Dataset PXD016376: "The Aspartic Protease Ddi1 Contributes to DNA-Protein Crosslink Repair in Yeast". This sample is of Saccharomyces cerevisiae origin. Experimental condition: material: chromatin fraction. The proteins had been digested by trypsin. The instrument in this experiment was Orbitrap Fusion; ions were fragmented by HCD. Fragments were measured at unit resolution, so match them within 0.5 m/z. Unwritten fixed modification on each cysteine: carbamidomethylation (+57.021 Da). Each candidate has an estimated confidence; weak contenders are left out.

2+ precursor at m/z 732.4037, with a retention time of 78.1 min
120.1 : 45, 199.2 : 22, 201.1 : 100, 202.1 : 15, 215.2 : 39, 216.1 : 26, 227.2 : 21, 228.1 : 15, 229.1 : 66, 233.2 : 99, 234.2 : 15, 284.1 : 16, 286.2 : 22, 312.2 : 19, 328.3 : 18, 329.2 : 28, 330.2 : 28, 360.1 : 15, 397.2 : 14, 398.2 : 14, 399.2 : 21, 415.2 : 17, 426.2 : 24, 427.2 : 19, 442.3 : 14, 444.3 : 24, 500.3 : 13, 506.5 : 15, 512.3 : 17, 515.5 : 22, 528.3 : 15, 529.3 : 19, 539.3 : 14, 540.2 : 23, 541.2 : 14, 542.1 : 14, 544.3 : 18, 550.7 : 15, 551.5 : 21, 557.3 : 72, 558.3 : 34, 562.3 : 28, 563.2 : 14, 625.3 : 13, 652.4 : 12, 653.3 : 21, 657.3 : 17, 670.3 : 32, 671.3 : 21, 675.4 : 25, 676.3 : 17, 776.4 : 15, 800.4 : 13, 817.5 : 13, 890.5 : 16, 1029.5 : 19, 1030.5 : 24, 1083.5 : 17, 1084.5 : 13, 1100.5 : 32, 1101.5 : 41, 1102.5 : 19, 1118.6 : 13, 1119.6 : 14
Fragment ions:
y2	233.2
b2	229.1
b3	330.2
b4	444.3
b5	557.3
b6	670.3
b7	817.5
b10	1118.6
y3-H2O	328.3
y4-H2O	399.2
y5-H2O	500.3
y7-H2O	776.4
b3-H2O	312.2
b4-H2O	426.2
b5-H2O	539.3
b5-NH3	540.2
b6-H2O	652.4
b6-NH3	653.3
b7-NH3	800.4
b9-H2O	1029.5
b9-NH3	1030.5
b10-H2O	1100.5
b10-NH3	1101.5
a2	201.1
a5	529.3
b5 isotope	558.3
b10-NH3 isotope	1102.5
Peptide call: DLTNLLFETALLT [99%]
Mods: none
Formula: C67H110N14O22
Calculated mass: 1462.7919 Da
Cleavages seen: 8 of 12
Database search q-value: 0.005
Source protein: ATP-dependent molecular chaperone HSC82 (HSC82, P15108)
Neutral mass: 1462.793 Da
Peptide ends: one end was not made by the enzyme